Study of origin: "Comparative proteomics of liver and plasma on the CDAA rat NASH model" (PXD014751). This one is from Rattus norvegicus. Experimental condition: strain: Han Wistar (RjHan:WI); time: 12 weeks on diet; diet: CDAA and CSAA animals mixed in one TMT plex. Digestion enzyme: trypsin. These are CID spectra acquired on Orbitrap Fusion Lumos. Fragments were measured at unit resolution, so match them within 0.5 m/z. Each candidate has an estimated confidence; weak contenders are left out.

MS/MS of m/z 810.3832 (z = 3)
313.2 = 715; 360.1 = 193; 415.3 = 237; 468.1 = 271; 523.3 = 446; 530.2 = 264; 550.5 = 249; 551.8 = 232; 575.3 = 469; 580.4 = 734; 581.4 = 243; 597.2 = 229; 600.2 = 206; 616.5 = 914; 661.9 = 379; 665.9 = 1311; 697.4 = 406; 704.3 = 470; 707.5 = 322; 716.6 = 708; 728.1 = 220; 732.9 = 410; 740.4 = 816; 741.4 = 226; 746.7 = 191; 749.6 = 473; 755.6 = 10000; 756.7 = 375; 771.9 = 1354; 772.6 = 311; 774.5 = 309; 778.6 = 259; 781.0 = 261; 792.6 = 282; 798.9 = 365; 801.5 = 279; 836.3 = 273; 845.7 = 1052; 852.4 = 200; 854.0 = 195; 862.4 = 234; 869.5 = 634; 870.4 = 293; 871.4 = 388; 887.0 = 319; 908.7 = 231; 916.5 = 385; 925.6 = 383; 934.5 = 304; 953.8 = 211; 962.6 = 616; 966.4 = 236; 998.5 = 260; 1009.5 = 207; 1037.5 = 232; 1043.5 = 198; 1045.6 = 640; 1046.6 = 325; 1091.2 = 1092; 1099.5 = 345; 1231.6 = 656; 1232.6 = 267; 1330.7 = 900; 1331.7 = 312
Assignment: [TMT6plex]-DIDDDLEGEVTEEC[Carbamidomethyl]GK[TMT6plex]F 90%
PTMs: a TMT 6/10/11-plex tag on the N-terminus, carbamidomethylation on C14 and a TMT 6/10/11-plex tag on K16 | Error: -3.3 ppm | Intensity explained: 64% | Bonds covered: 12 of 16 | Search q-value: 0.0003 | Protein's organism: Rattus norvegicus | Neutral mass: 2428.128 Da | Peptide ends: one end was not made by the enzyme | Order not shown by the fragments: D1-D4, D5-L6
What each peak is:
523.3: y_2
551.8: b_8++
580.4: y_3
581.4: y_3 isotope
616.5: b_9++
665.9: b_10++
740.4: y_4
741.4: y_4 isotope
755.6: b_16+++
771.9: b_12-H2O++
781.0: b_12++
845.7: b_13++
869.5: y_5
870.4: y_5 isotope
871.4: y_13++
916.5: b_6
925.6: b_14++
998.5: y_6
1045.6: b_7
1046.6: b_7 isotope
1099.5: y_7
1231.6: b_9
1232.6: b_9 isotope
1330.7: b_10
1331.7: b_10 isotope